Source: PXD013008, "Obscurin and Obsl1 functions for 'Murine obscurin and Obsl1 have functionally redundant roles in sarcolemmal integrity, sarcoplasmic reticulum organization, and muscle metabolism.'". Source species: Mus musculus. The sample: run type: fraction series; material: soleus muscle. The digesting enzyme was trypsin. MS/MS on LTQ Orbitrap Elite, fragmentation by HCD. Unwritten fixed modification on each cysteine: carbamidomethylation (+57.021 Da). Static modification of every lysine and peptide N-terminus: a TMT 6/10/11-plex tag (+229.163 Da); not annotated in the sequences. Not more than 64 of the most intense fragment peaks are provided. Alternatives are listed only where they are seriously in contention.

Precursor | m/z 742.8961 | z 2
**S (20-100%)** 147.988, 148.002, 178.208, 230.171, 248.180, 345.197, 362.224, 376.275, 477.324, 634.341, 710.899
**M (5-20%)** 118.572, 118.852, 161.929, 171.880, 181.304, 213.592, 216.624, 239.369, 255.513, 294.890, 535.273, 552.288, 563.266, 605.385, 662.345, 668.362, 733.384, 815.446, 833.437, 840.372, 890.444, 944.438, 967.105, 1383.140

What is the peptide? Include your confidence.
{"DW[Dioxidation]VAM[Oxidation]QTK": "probable, 90%"}

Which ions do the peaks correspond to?
376.275 y1, 477.324 y2, 605.385 y3, 345.197 b1, 563.266 b2, 662.345 b3, 733.384 b4, 535.273 a2, 634.341 a3, 710.899 precursor-CH4SO 2+, 230.171 tag ion

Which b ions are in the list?
b1, b2, b3 and b4.

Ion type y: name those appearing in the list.
y1, y2 and y3.